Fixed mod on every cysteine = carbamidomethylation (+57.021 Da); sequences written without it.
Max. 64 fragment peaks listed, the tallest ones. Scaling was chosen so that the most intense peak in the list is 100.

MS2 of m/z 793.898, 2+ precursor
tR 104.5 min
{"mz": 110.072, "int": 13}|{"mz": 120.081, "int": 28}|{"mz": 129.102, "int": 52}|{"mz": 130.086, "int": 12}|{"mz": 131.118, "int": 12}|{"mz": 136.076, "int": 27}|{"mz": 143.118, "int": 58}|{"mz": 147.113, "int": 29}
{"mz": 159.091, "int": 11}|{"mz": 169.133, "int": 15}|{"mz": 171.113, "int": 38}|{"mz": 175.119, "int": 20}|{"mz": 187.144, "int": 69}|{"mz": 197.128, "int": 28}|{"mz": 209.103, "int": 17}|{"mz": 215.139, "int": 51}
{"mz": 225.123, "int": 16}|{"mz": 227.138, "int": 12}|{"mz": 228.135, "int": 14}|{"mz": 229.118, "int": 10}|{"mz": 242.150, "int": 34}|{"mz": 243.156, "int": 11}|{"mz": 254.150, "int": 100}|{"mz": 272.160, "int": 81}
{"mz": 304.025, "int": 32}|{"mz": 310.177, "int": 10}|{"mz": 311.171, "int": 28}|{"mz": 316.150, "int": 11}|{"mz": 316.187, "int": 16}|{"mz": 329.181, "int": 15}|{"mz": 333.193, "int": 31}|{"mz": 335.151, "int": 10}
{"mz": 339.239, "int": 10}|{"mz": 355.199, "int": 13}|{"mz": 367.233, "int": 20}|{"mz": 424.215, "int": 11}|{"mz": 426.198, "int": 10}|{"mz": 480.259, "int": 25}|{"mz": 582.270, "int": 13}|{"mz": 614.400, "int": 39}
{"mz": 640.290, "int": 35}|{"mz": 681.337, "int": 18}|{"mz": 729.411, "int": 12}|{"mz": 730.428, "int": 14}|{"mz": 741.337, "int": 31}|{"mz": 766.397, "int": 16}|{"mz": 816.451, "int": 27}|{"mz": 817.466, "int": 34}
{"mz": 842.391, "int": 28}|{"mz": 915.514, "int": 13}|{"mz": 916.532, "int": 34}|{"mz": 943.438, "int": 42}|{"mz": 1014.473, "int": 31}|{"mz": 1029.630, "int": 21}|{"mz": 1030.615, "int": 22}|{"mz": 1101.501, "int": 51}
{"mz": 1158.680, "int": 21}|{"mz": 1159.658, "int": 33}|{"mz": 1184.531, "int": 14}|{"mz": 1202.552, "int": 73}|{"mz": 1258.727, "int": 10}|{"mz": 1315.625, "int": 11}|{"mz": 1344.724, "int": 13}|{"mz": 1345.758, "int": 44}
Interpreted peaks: 147.11 [y1 +K], 333.19 [y2 +W], 480.26 [y3 +F], 640.29 [y4 +C], 741.34 [y5 +T], 842.39 [y6 +T], 943.44 [y7 +T], 1014.47 [y8 +A], 1101.50 [y9 +S], 1202.55 [y10 +T], 1315.63 [y11 +I], 171.11 [b2 +GI], 272.16 [b3 +T], 129.10 [y1-H2O], 130.09 [y1-NH3], 1184.53 [y10-H2O], 254.15 [b3-H2O], 367.23 [b4-H2O], 143.12 [a2], 187.14 [int IT-CO], 197.13 [int IT-H2O], 215.14 [int IT], 316.19 [int TIT], 120.08 [imm. F], 159.09 [imm. W]
Proposed peptide: GITITSATTTCFWK [high]
Theoretical neutral mass: 1585.7810 Da; Intensity explained: 57%; Bonds covered: 12 of 13; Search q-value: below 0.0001; Source protein: Elongation factor G (fusA, A0AAI8MNR2); Protein's organism: Helicobacter cinaedi; Observed mass: 1585.781 Da; Residues the ladder does not order: G1-I2

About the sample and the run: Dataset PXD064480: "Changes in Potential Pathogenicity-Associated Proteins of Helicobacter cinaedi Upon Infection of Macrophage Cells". The sample is from Helicobacter cinaedi CCUG 18818 = ATCC BAA-847. Conditions of this sample: strain: ATCC BAA-847. Digestion enzyme: trypsin. Instrument used: Q Exactive HF.